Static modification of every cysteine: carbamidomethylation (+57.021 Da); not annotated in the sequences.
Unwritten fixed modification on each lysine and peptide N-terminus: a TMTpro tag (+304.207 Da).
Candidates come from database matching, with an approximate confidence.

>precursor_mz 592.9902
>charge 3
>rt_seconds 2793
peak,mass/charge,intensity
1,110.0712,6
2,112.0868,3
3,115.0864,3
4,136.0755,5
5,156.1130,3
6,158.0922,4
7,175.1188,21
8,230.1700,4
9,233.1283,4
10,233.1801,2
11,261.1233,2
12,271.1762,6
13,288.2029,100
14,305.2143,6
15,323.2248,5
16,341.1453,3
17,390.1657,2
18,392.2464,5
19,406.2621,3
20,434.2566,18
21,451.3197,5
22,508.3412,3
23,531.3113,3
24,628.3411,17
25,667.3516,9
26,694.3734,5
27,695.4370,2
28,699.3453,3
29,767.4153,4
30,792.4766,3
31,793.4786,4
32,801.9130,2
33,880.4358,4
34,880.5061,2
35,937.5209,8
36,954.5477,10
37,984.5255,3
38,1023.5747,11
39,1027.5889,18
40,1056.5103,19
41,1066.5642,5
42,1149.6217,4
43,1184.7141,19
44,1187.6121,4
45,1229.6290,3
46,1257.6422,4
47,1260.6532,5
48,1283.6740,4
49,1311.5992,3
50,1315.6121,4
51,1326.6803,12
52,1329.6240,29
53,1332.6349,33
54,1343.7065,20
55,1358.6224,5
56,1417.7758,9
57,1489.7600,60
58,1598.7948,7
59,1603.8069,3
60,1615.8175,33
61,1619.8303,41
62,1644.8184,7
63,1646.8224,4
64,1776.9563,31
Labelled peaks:
- R-NH3 immonium, 112.0868
- Y immonium, 136.0755
- y1-NH3, 158.0922
- y1, 175.1188
- int. PY-CO, 233.1283
- int. PY, 261.1233
- y2-NH3, 271.1762
- y2, 288.2029
- whole tag, 305.2143
- int. PQD, 341.1453
- int. PYE, 390.1657
- a1, 406.2621
- b1, 434.2566
- b2, 531.3113
- y5, 628.3411
- b3, 694.3734
- y6-NH3, 767.4153
- b5, 880.4358
- y7-NH3, 880.5061
- y8-NH3, 937.5209
- y8, 954.5477
- y9-NH3, 1066.5642
- b7, 1149.6217
- y11-NH3, 1326.6803
- y11, 1343.7065
- b10, 1489.7600
- prec, 1776.9563
Hits:
- EPYEGLRPQDLR (99%)
Modifications: only the fixed ones
Elemental formula: C72[13C]7H126N20[15N]2O24
Mass error: -0.2 ppm
Intensity explained: 52%
Cleavages seen: 8 of 11
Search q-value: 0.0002
Observed mass: 1775.949 Da
Stretches of unproven order: L6-R7, P8-D10

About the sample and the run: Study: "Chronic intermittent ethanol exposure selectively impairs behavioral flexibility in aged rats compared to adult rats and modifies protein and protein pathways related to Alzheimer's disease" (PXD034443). The specimen is from Rattus norvegicus. Conditions of this sample: material: hippocampus; time: aged (70 weeks old at start); tmt mix: ethanol gavage and water gavage rats; fraction: 16. Peptides were produced with trypsin as the protease. MS used: Q Exactive HF.